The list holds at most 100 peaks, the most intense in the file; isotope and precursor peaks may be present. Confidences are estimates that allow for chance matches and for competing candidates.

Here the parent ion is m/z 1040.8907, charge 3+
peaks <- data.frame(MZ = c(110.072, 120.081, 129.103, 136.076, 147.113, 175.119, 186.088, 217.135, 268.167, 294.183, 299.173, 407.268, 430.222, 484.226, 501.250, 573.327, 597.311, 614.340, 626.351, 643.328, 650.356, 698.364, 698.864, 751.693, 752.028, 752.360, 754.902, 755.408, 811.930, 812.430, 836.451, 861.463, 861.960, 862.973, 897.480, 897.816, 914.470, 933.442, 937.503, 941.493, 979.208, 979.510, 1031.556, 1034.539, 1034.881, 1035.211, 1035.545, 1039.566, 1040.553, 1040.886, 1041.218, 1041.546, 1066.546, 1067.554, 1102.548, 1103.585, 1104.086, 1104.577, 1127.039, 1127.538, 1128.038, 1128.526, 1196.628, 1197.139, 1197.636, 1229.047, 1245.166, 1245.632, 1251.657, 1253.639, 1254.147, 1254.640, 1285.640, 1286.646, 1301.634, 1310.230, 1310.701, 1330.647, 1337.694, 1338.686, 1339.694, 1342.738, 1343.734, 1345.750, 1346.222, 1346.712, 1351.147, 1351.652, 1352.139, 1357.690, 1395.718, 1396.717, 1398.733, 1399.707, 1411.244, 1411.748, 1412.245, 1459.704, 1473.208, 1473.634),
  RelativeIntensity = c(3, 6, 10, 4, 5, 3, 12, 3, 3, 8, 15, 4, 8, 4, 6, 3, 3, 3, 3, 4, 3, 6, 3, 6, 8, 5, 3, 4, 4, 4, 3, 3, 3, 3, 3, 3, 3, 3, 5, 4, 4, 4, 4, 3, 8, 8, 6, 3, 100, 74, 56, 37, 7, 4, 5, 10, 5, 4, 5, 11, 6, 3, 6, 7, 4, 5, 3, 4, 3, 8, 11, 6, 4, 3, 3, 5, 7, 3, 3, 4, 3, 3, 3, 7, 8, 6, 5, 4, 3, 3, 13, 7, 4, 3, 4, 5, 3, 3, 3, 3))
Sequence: ANLMALNWKNEIVNIGSGKETSVNELFK at M+1 - 0.90
Theoretical neutral mass: 3118.6121 Da | Matched intensity: 74% | Precursor neutral mass: 3119.650 Da (M+1 peak) | Stretches of unproven order: A1-N2, K9-E11, G18-K19, S22-V23, N24-E25
Fragment annotation:
* 147.113 = y(1)
* 294.183 = y(2)
* 407.268 = y(3)
* 650.356 = y(5)
* 836.451 = y(7)
* 937.503 = y(8)
* 1066.546 = y(9)
* 1251.657 = y(11)
* 1338.686 = y(12)
* 1395.718 = y(13)
* 698.364 = y(13) 2+
* 754.902 = y(14) 2+
* 811.930 = y(15) 2+
* 861.463 = y(16) 2+
* 1103.585 = y(20) 2+
* 1196.628 = y(21) 2+
* 1253.639 = y(22) 2+
* 1411.244 = y(25) 2+
* 186.088 = b(2)
* 299.173 = b(3)
* 430.222 = b(4)
* 501.250 = b(5)
* 614.340 = b(6)
* 914.470 = b(8)
* 1285.640 = b(11)
* 643.328 = b(11) 2+
* 1398.733 = b(12)
* 129.103 = y(1)-H2O
* 1245.166 = y(22)-NH3 2+
* 484.226 = b(5)-NH3
* 597.311 = b(6)-NH3
* 1034.539 = parent-H2O 3+
* 1034.881 = parent-NH3 3+
* 1040.553 = parent 3+
* 120.081 = immonium F
* 698.864 = y(13) 2+ isotope
* 755.408 = y(14) 2+ isotope
* 812.430 = y(15) 2+ isotope
* 861.960 = y(16) 2+ isotope
* 1035.211 = parent-NH3 3+ isotope
* 1035.545 = parent-NH3 3+ 2nd isotope
* 1040.886 = parent 3+ isotope
* 1041.218 = parent 3+ 2nd isotope
* 1041.546 = parent 3+ 3rd isotope
* 1067.554 = y(9) isotope
* 1104.086 = y(20) 2+ isotope
* 1197.139 = y(21) 2+ isotope
* 1197.636 = y(21) 2+ 2nd isotope
* 1254.147 = y(22) 2+ isotope
* 1254.640 = y(22) 2+ 2nd isotope
* 1286.646 = b(11) isotope
* 1339.694 = y(12) isotope
* 1396.717 = y(13) isotope
* 1411.748 = y(25) 2+ isotope
* 1412.245 = y(25) 2+ 2nd isotope

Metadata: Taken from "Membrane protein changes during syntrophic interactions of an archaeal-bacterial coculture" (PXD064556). Organisms in this study: Nitratidesulfovibrio vulgaris str. Hildenborough and Methanococcus maripaludis S2. Sample details: material: whole cells; medium: CCMA medium, anaerobic, 37 °C; time: stationary phase. Protease for the digest: trypsin. Spectra from Orbitrap Exploris 480, fragmentation method HCD.